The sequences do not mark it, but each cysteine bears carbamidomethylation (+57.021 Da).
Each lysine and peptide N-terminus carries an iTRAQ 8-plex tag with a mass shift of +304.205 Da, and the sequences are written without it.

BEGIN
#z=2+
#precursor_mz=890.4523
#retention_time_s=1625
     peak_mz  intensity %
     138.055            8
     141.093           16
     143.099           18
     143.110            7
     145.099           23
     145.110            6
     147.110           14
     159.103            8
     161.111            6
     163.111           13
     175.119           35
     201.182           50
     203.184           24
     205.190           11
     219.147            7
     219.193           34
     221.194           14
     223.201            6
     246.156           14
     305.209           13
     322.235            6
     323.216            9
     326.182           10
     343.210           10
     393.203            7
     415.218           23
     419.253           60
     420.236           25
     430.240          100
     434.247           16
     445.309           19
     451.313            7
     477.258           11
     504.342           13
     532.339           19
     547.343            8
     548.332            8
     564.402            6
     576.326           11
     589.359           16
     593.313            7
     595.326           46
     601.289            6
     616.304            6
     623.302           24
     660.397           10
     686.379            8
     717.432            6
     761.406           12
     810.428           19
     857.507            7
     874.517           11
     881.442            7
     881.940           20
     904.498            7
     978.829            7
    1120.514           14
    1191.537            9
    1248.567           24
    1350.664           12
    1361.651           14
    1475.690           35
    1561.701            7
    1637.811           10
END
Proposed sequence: NLGAGGSTCLDSPAR, 0.99
Modified residues: only the fixed ones
Precursor error: +0.7 ppm
Explained intensity: 38%
Bonds covered: 9 of 14
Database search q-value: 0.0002
Protein: Polypeptide N-acetylgalactosaminyltransferase (C7M84_001616, A0A423TT65)
Species: Penaeus vannamei
Order not shown by the fragments: G6-D11
Peak labels:
175.119 → y(1)
246.156 → y(2)
326.182 → y(3)-17
343.210 → y(3)
419.253 → b(1)
430.240 → y(4)
504.342 → a(2)
532.339 → b(2)
589.359 → b(3)
660.397 → b(4)
717.432 → b(5)
881.442 → prec-18(2+)
881.940 → prec-17(2+)
1120.514 → y(11)
1191.537 → y(12)
1248.567 → y(13)
1350.664 → b(11)
1361.651 → y(14)

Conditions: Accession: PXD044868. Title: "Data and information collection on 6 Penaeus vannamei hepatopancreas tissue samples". Origin (species): Penaeus vannamei. Sample details: material: hepatopancreas; treatment: white spot syndrome virus infection; time: 12 h post infection. Digested with trypsin. Recorded on Q Exactive HF.